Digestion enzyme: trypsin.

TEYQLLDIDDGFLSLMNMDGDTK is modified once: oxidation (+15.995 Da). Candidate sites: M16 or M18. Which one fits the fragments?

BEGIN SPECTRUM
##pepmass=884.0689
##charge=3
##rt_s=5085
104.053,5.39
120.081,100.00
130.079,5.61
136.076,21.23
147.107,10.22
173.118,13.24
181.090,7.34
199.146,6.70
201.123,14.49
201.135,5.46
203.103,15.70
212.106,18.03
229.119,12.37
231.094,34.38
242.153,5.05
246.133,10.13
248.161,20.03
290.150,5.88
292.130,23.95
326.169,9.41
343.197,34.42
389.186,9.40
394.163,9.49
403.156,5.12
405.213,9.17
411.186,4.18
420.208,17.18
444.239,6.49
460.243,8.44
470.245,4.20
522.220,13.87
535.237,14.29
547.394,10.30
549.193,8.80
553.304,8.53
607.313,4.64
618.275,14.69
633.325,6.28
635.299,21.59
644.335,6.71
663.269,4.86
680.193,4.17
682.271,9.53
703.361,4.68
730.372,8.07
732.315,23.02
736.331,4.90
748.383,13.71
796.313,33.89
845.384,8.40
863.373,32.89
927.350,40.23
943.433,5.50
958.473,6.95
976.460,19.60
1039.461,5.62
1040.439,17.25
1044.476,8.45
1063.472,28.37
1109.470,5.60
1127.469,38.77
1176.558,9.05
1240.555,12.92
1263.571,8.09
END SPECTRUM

M18 accounts for y6 at 682.271 and y7 at 796.313, which M16 cannot do. Position of the modification: M18. Written out: TEYQLLDIDDGFLSLMNM(ox)DGDTK.

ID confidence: very strong
Peaks accounted for: 120.081 [imm. F] | 927.350 [y8] | 1127.469 [y10] | 231.094 [b2] | 796.313 [y7] | 1063.472 [y10-CH4SO] | 292.130 [internal-YQ] | 732.315 [y7-CH4SO] | 635.299 [b5] | 136.076 [imm. Y] | 248.161 [y2] | 1040.439 [y9] | 420.208 [y4] | 203.103 [a2] | 618.275 [b5-NH3] | 201.123 [internal-LS] | 535.237 [y5] | 522.220 [b4] | 748.383 [b6] | 1240.555 [y11] | 229.119 [internal-LD] | 682.271 [y6] | 394.163 [b3] | 405.213 [internal-YQL] | 1176.558 [y11-CH4SO] | 1263.571 [b11] | 730.372 [b6-H2O] | 958.473 [b8-H2O] | 1109.470 [y10-H2O] | 104.053 [imm. M]